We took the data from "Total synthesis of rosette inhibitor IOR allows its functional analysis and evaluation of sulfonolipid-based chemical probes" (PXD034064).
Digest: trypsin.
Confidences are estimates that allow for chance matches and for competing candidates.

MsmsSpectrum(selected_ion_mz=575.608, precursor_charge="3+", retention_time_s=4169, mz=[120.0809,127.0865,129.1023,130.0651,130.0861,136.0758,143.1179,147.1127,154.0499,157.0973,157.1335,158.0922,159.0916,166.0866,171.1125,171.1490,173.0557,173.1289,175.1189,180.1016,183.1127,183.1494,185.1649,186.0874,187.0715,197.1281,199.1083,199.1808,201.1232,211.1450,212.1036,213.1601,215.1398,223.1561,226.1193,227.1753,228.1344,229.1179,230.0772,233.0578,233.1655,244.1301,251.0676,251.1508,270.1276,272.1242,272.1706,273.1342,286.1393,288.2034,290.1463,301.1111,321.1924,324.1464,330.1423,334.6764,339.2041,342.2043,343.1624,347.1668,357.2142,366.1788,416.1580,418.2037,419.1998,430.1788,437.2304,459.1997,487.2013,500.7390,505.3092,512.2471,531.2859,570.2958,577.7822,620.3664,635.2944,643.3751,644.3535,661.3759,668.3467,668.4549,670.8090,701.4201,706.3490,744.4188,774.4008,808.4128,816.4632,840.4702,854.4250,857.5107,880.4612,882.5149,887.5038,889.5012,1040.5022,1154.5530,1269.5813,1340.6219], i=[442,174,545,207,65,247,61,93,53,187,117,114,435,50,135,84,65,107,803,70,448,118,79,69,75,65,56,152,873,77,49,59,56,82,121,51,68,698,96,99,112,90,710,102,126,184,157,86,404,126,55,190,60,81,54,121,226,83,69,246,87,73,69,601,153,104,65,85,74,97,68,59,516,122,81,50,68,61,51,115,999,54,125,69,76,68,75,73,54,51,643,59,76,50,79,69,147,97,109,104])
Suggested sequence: LDGVADNWWHIAGDR 0.99
Molecular formula: C77H109N23O23
Share of listed intensity explained: 58%
Bonds covered: 13 of 14
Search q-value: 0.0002
Protein's organism: Salpingoeca rosetta
Observed mass: 1723.802 Da
Ions assigned: y1 (175.1189) | y2 (290.1463) | y3 (347.1668) | y4 (418.2037) | y5 (531.2859) | y6 (668.3467) | y6^2+ (334.6764) | y7 (854.4250) | y8 (1040.5022) | y9 (1154.5530) | y9^2+ (577.7822) | y10 (1269.5813) | y10^2+ (635.2944) | y11 (1340.6219) | y11^2+ (670.8090) | b2 (229.1179) | b3 (286.1393) | y1-NH3 (158.0922) | y3-NH3 (330.1423) | y7-NH3^2+ (419.1998) | y8-NH3^2+ (512.2471) | a2 (201.1232) | int GV-CO (129.1023) | int VA-CO (143.1179) | int GV (157.0973) | int VA (171.1125) | int DG (173.0557) | int AD (187.0715) | int HI-CO (223.1561) | int GVA (228.1344) | int DN (230.0772) | int HI (251.1508) | int DGV (272.1242) | int ADN (301.1111) | int WH (324.1464) | int DGVA (343.1624) | int DNW (416.1580) | int WHI (437.2304) | W immonium (159.0916)